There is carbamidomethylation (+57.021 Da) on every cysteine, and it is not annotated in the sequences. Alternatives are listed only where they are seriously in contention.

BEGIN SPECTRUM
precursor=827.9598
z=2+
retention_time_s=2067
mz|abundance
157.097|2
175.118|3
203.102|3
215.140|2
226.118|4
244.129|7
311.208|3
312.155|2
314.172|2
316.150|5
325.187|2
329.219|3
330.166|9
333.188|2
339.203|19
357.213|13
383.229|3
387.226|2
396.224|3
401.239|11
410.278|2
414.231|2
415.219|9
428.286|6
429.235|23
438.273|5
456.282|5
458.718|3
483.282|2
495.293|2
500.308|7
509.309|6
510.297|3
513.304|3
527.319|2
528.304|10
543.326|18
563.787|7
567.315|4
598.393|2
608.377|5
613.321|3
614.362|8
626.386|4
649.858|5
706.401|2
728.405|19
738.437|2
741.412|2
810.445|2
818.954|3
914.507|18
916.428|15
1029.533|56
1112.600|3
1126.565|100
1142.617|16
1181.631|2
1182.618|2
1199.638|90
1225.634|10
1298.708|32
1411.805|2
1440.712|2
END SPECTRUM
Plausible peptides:
#1 GVSIVGIDSVNAPLSAR, probability 0.99
Molecular formula: C71H123N21O24; Precursor error: +0.0 ppm; Matched intensity: 61%; Bonds covered: 12 of 16; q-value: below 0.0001; Protein match: Acrylyl-CoA reductase AcuI (acuI, A0A0D8FSF4); Position in protein: 265-281; Species: Ferrimicrobium acidiphilum; Precursor neutral mass: 1653.905 Da; Stretches of unproven order: G1-V2, S9-V10, P13-L14, S15-A16
Assigned peaks: 175.118 is y1; 333.188 is y3; 543.326 is y5; 614.362 is y6; 728.405 is y7; 914.507 is y9; 1029.533 is y10; 1142.617 is y11; 1199.638 is y12; 1298.708 is y13; 649.858 is y13 2+; 706.401 is y14 2+; 157.097 is b2; 244.129 is b3; 357.213 is b4; 456.282 is b5; 513.304 is b6; 626.386 is b7; 741.412 is b8; 1112.600 is b12; 1181.631 is y12-H2O; 1182.618 is y12-NH3; 226.118 is b3-H2O; 339.203 is b4-H2O; 438.273 is b5-H2O; 495.293 is b6-H2O; 608.377 is b7-H2O; 329.219 is a4; 428.286 is a5; 598.393 is a7; 818.954 is precursor-H2O 2+; 316.150 is int(IDS); 396.224 is int(NAPL); 415.219 is int(IDSV)

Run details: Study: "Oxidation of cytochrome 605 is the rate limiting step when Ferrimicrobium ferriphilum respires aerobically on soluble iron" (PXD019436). Derived from Ferrimicrobium acidiphilum DSM 19497. Sample details: strain: DSM 19497; material: cells. Proteins were digested with trypsin. Spectra were acquired by HCD fragmentation; the instrument was Orbitrap Fusion.